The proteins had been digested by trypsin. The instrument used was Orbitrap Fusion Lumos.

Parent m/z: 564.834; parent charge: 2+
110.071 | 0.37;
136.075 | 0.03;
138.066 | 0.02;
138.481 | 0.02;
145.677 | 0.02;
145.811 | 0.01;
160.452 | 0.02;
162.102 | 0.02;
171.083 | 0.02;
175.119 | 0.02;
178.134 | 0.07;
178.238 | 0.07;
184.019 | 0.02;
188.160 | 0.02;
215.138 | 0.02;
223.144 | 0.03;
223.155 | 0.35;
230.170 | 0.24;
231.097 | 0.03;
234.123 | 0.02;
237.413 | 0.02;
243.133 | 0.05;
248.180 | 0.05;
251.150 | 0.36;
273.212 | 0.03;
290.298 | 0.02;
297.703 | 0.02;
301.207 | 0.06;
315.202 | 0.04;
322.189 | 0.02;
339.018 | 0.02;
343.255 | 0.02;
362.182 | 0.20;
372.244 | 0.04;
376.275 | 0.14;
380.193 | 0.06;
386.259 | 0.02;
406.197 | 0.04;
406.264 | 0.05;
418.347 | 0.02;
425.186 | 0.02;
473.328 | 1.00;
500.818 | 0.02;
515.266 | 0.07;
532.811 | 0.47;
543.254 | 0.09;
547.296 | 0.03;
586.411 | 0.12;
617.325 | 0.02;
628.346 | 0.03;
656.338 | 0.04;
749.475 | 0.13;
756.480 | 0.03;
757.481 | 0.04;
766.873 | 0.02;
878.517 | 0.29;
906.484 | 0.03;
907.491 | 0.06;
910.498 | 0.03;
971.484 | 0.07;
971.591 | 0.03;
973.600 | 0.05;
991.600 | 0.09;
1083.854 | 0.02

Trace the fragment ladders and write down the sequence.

Charge 2+ and m/z 564.834 put the neutral mass of the precursor at 1127.653 Da.

Stepping through the y ions from the C-terminus, beginning from water plus a proton (19.018):
y1 376.275: +357.257 = K(+229.16)
y2 473.328: +97.053 = P
y3 586.411: +113.083 = L/I
y4 749.475: +163.064 = Y
y5 878.517: +129.042 = E
y6 991.600: +113.083 = L/I
Last y -> MH+ (whole peptide): 137.06 = H

b ladder from the N-terminus, baseline proton = 1.007:
b2 251.150: +250.143 = perhaps H + L/I (order unknown)
b3 380.193: +129.043 = E
b4 543.254: +163.061 = Y
b5 656.338: +113.084 = L/I
Whole peptide (MH+, less water) minus the last b ion: 454.31 = perhaps K(+229.16) + P (order unknown)

Peptide match HLEYLPK[TMT6plex]; calc. mass 1127.654 Da. The ladders do not distinguish L from I.

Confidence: 99%
Annotated peaks: y1+ = 376.28, y2+ = 473.33, y3+ = 586.41, y4+ = 749.48, y5+ = 878.52, y6+ = 991.60, b2+ = 251.15, b3+ = 380.19, b4+ = 543.25, b5+ = 656.34, b3-H2O+ = 362.18, a2+ = 223.16, a5+ = 628.35, internal LE-CO = 215.14, internal LE = 243.13, internal LEY = 406.20, immonium H = 110.07, immonium Y = 136.08, intact tag = 230.17